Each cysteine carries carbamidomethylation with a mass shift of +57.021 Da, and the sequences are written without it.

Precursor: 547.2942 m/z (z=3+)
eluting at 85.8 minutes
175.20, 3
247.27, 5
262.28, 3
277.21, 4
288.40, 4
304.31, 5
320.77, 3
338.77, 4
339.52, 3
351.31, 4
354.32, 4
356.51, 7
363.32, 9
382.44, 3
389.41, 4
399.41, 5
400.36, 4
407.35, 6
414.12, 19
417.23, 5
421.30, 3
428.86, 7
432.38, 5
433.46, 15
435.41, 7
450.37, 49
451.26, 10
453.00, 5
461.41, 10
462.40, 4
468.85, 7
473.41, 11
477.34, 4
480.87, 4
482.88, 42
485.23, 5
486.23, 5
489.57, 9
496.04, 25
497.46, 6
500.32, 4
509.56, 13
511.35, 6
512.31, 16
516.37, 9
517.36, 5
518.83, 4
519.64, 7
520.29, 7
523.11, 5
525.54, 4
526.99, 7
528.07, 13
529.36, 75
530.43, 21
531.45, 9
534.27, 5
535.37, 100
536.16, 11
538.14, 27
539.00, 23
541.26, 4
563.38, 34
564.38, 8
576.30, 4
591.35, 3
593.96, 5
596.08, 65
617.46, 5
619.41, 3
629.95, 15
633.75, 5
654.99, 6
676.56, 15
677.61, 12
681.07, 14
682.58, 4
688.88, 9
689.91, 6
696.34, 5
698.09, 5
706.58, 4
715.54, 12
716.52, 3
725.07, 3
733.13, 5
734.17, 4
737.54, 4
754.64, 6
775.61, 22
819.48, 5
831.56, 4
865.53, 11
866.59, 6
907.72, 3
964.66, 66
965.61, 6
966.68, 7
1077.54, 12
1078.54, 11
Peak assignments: {"b8": 964.66, "b10(2+)": 596.08, "y4": 450.37, "b8(2+)": 482.88, "y5": 563.38, "y7": 775.61, "b7(2+)": 433.46, "y6": 676.56, "b12-H2O(2+)": 681.07, "b9": 1077.54, "b7": 865.53, "y4 iso1": 451.26, "y3": 363.32, "y5 iso1": 564.38, "b8 iso1": 965.61, "b7 iso1": 866.59, "y4-H2O": 432.38, "b2": 247.27, "b6": 737.54, "b4": 477.34, "y1": 175.20, "y2": 262.28}
Best hit: FVDDLFQVILSTSR, probability 99%
Chemical formula: C75H118N18O23 | Theoretical neutral mass: 1638.8617 Da | Precursor mass error: -0.6 ppm | Taxon: Mus musculus | Neutral mass: 1638.861 Da

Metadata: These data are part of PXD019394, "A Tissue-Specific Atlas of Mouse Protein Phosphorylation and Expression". Sample from Mus musculus. Digestion: trypsin. MS instrument: LTQ Orbitrap | fragmentation: CID. Fragment m/z values are accurate only to about 0.5.